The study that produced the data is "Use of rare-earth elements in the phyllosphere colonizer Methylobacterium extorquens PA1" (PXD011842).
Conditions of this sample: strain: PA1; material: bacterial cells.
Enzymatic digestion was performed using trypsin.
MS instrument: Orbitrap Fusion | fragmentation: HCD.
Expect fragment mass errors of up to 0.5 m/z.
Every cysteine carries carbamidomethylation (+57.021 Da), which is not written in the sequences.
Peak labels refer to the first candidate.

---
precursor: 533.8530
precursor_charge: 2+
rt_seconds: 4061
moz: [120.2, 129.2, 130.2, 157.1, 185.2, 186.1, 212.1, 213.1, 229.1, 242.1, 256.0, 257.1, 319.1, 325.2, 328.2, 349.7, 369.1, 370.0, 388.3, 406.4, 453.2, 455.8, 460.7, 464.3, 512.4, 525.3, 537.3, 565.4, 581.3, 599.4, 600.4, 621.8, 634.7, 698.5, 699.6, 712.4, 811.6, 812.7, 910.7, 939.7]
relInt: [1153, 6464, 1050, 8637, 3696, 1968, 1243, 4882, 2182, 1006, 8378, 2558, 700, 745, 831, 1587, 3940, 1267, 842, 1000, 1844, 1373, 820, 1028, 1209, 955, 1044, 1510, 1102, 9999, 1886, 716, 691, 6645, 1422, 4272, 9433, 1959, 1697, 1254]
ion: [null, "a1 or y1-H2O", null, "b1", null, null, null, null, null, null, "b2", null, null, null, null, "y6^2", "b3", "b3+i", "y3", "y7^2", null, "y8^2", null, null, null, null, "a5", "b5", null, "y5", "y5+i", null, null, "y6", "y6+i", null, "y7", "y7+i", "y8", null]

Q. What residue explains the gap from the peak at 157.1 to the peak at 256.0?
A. Gap of 98.9 observed, consistent with residue mass 99.1 for valine (V).

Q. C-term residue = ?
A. Lysine (K).

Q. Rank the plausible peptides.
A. (+43.01)-LVIVPNLKK (0.90)

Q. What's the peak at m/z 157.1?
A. It is b1 at m/z 157.1: the first residue (L), charge 1+.

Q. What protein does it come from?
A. 4-aminobutyrate aminotransferase (BK022_07610, A0A1S1P7B8), residues 53 to 61.